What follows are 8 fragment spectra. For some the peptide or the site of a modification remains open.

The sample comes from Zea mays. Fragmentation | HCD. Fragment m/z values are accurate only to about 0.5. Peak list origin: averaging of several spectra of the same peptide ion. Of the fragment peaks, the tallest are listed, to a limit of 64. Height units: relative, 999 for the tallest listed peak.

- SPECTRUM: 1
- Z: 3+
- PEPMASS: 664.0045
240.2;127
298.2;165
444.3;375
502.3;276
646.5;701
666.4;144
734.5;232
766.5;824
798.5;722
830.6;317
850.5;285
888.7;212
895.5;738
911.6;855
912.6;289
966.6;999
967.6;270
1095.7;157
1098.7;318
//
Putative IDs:
1) LTM[Oxidation]LHWLLAETYEPEK [0.80]
2) LTMLHW[Oxidation]LLAETYEPEK [0.10]
Ions assigned, taking the likeliest candidate:
502.3 → y4
766.5 → y6
798.5 → b6
888.7 → y14^2
895.5 → y7
911.6 → b7
912.6 → b7 isotope
966.6 → y8
967.6 → y8 isotope
1095.7 → b9

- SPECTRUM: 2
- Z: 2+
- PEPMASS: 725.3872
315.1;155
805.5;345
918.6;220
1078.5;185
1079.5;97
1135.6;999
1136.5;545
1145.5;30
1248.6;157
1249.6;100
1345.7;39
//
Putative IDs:
1) NSIGC[Carbamidomethyl]LFWLLAR [0.90]
Modified residues: carbamidomethylation on C5; Formula: C67H104N18O16S; Residues whose order the peaks leave open: N1-S2, F7-R12
Ions assigned:
315.1 → b3
805.5 → y6
918.6 → y7
1078.5 → y8
1079.5 → y8 isotope
1135.6 → y9
1136.5 → y9 isotope
1248.6 → y10
1249.6 → y10 isotope

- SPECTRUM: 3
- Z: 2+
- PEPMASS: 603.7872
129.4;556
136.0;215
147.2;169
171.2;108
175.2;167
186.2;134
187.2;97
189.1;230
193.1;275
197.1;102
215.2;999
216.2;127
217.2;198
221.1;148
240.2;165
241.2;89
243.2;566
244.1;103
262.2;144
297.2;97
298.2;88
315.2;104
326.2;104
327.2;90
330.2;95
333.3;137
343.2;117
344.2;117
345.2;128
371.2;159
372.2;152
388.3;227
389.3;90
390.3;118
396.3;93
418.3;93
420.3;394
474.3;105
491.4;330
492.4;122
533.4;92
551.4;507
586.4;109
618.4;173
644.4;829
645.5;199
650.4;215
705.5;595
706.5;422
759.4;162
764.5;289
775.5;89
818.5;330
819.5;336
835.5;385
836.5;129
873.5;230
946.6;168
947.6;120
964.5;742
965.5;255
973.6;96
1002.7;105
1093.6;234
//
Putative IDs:
1) LEEANVMSADK [0.99]
Modified residues: none; Formula: C49H83N13O20S; Residues whose order the peaks leave open: none
Ions assigned:
147.2 → y1
215.2 → a2
243.2 → b2
262.2 → y2
315.2 → y3-H2O
333.3 → y3
372.2 → b3
418.3 → y8^2
420.3 → y4
551.4 → y5
650.4 → y6
759.4 → a7
764.5 → y7
835.5 → y8
836.5 → y8 isotope
946.6 → y9-H2O
947.6 → y9-H2O isotope
964.5 → y9
965.5 → y9 isotope
1093.6 → y10

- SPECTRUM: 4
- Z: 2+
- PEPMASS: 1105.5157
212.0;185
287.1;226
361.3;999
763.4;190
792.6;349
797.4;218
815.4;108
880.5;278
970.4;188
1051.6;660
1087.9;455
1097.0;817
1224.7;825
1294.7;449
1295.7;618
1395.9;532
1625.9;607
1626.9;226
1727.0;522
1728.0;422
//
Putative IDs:
1) QVANATN[Deamidated]DTAGDGTTC[Carbamidomethyl]ATVLTK [0.70]
2) QVAN[Deamidated]ATNDTAGDGTTC[Carbamidomethyl]ATVLTK [0.15]
Ions assigned, taking the likeliest candidate:
361.3 → y3
792.6 → y7
797.4 → b8-H2O
815.4 → b8
970.4 → b10-NH3
1051.6 → y10
1294.7 → y13
1395.9 → y14
1625.9 → y16
1626.9 → y16 isotope
1727.0 → y17
1728.0 → y17 isotope

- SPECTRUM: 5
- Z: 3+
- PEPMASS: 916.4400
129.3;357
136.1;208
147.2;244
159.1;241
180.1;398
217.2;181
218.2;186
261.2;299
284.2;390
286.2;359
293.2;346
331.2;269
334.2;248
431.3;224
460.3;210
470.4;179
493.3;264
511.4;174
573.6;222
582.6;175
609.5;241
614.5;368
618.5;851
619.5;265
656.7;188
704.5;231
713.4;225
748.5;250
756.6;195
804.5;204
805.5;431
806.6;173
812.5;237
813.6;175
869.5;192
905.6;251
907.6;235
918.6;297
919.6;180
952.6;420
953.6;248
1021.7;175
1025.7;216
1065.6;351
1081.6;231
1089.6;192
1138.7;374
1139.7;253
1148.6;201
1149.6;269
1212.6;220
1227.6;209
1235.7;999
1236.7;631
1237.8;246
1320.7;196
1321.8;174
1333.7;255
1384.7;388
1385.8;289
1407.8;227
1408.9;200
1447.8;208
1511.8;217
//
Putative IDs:
1) LM[Oxidation]EGEHVGPFNLGN[Deamidated]PGEFTMLELAK [0.95]
Modified residues: oxidation on M2 and deamidation on N14; Formula: C122H187N29O39S2; Residues whose order the peaks leave open: L1-M2, E3-H6, P9-N11, G13-N14
Ions assigned:
147.2 → y1
218.2 → y2
261.2 → b2
331.2 → y3
460.3 → y4
573.6 → y5
614.5 → b11^2
618.5 → y11^2
704.5 → y6
713.4 → b6
805.5 → y7
806.6 → y7 isotope
812.5 → b7
869.5 → b8
952.6 → y8
953.6 → y8 isotope
1081.6 → y9
1138.7 → y10
1139.7 → y10 isotope
1227.6 → b11
1235.7 → y11
1236.7 → y11 isotope
1333.7 → y12-NH3
1407.8 → y13
1408.9 → y13 isotope

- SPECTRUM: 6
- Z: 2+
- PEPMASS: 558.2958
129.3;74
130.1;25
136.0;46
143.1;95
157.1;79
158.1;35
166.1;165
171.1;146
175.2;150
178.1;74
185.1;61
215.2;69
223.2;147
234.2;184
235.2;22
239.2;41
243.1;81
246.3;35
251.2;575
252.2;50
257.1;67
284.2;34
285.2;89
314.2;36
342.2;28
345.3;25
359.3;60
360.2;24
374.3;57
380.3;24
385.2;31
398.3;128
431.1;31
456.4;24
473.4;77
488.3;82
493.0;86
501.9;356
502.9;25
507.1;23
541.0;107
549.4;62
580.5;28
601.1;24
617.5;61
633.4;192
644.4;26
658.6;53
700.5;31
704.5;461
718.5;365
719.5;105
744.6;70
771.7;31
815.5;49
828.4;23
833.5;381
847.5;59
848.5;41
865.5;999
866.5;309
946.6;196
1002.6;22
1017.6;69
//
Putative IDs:
1) LHFTEEALR [0.99]
Modified residues: none; Formula: C50H78N14O15; Residues whose order the peaks leave open: none
Ions assigned:
157.1 → y1-H2O
175.2 → y1
223.2 → a2
234.2 → b2-NH3
251.2 → b2
342.2 → y3-NH3
359.3 → y3
380.3 → b3-H2O
398.3 → b3
488.3 → y4
493.0 → y8-H2O^2
501.9 → y8^2
549.4 → prec-H2O^2
617.5 → y5
718.5 → y6
719.5 → y6 isotope
828.4 → b7
847.5 → y7-H2O
865.5 → y7
866.5 → y7 isotope
1002.6 → y8

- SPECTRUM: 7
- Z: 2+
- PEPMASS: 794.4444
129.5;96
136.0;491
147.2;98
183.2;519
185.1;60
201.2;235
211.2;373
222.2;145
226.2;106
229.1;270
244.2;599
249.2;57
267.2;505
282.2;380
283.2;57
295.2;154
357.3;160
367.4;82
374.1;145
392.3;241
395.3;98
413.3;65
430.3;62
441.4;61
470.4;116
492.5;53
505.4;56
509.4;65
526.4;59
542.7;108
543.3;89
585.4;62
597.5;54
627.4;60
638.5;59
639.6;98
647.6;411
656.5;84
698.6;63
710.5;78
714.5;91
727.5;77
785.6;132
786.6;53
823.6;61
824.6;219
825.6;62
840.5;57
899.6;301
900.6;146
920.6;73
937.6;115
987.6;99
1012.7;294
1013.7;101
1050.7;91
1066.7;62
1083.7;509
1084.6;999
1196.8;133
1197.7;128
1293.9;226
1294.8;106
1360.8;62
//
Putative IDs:
1) MYPLALNSLDILPK [0.99]
Modified residues: none; Formula: C74H122N16O20S; Residues whose order the peaks leave open: M1-Y2
Ions assigned:
136.0 → imm. Y
147.2 → y1
226.2 → y2-H2O
244.2 → y2
267.2 → a2
295.2 → b2
357.3 → y3
374.1 → b3-H2O
392.3 → b3
441.4 → y8-H2O^2
470.4 → y4
505.4 → b4
542.7 → y10^2
585.4 → y5
638.5 → y12-H2O^2
647.6 → y12^2
698.6 → y6
785.6 → y7
786.6 → y7 isotope
899.6 → y8
900.6 → y8 isotope
1012.7 → y9
1013.7 → y9 isotope
1066.7 → y10-NH3
1083.7 → y10
1196.8 → y11
1293.9 → y12
1294.8 → y12 isotope

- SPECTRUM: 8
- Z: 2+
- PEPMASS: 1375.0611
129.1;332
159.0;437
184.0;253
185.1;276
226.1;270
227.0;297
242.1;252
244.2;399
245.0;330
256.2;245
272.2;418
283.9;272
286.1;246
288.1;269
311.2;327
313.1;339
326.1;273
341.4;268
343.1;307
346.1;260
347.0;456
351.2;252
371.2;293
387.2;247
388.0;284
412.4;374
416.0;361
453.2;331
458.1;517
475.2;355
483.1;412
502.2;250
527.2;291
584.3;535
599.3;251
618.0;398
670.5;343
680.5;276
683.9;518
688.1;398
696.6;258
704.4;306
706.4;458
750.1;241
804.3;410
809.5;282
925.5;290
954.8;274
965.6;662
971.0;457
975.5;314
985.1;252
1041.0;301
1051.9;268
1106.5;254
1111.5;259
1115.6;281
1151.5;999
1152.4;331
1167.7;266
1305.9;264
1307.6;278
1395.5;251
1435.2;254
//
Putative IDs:
1) QC[Carbamidomethyl]WC[Carbamidomethyl]GEC[Carbamidomethyl]TSWSGVWTC[Carbamidomethyl]DDLLTK [0.60]
Ions assigned:
129.1 → y1-H2O
159.0 → imm. W
272.2 → b2-NH3
475.2 → b3
704.4 → y6
804.3 → b6-NH3
965.6 → y8
1151.5 → y9
1152.4 → y9 isotope
1307.6 → y11